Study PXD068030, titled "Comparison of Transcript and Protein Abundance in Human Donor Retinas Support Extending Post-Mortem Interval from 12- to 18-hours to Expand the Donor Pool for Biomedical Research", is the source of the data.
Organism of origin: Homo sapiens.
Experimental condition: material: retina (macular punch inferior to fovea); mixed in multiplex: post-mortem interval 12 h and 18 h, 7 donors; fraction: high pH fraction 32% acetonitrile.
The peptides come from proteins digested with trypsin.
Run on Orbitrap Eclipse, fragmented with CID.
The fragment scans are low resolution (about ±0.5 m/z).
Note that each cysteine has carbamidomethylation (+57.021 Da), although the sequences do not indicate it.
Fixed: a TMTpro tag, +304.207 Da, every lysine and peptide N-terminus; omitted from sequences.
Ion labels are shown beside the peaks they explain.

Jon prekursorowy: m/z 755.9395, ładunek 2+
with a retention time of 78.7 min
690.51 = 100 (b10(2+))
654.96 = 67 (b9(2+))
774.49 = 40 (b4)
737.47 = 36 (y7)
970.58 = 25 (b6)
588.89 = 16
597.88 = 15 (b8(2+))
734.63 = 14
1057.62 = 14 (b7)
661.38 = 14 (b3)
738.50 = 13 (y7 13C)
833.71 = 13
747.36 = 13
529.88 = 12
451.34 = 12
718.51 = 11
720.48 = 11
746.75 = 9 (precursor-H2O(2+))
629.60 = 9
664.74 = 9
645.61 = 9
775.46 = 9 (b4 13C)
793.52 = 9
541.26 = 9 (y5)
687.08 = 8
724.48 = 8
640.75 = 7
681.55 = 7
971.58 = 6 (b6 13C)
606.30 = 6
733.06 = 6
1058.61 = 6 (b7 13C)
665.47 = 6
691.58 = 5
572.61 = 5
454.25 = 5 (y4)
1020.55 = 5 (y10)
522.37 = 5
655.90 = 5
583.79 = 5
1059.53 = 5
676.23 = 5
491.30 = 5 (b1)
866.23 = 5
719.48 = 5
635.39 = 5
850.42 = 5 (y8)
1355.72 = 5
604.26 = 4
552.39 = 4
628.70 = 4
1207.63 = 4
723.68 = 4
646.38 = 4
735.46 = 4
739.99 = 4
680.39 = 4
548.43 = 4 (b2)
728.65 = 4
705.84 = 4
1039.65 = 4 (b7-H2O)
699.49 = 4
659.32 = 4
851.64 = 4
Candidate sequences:
- WGLLPVSHNAL (firm, 99%)
Mods: only the fixed ones
Formula: C65[13C]7H112N16[15N]2O17
Precursor mass error: +1.1 ppm
Matched intensity: 57%
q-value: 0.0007
Measured neutral mass: 1509.864 Da
Residues the ladder does not order: P5-V6